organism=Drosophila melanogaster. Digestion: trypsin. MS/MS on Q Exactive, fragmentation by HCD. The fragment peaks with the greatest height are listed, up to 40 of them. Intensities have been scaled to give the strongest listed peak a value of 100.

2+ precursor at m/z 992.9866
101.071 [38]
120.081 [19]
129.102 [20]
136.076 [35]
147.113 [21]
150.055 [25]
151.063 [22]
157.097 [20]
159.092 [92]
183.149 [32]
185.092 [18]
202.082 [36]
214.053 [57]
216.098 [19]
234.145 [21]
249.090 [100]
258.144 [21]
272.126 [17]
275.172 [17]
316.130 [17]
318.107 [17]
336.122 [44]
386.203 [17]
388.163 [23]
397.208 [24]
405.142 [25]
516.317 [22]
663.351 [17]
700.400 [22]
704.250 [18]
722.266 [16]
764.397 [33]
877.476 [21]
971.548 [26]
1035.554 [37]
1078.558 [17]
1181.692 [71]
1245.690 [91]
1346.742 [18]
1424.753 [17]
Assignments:
- y1 +K, 147.113
- y2 +Q, 275.172
- y4 +LQ, 516.317
- y5 +M(ox), 663.351
- y6 +T, 764.397
- y7 +L, 877.476
- y9 +GT, 1035.554
- y11 +PL, 1245.690
- y12 +T, 1346.742
- b2 +TM(ox), 249.090
- b3 +S, 336.122
- y1-H2O, 129.102
- y2-NH3, 258.144
- y3-NH3, 386.203
- y6-CH4SO, 700.400
- y9-CH4SO, 971.548
- y11-CH4SO, 1181.692
- b2-CH4SO, 185.092
- b3-CH4SO, 272.126
- b3-H2O, 318.107
- b4-H2O, 405.142
- b7-H2O, 722.266
- immonium Q, 101.071
Peptide call: TM(ox)SSTDTPLGTLTM(ox)LQQK
Posterior probability: 0.99
Modifications: oxidation on M2 and oxidation on M14 | Chemical formula: C81H141N21O32S2 | Calculated mass: 1983.9493 Da | Backbone bonds with an ion: 11 of 17 | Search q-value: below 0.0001 | Measured neutral mass: 1983.959 Da | Residues whose order the peaks leave open: T1-M2, S4-D6, P8-L9, G10-T11, L15-Q16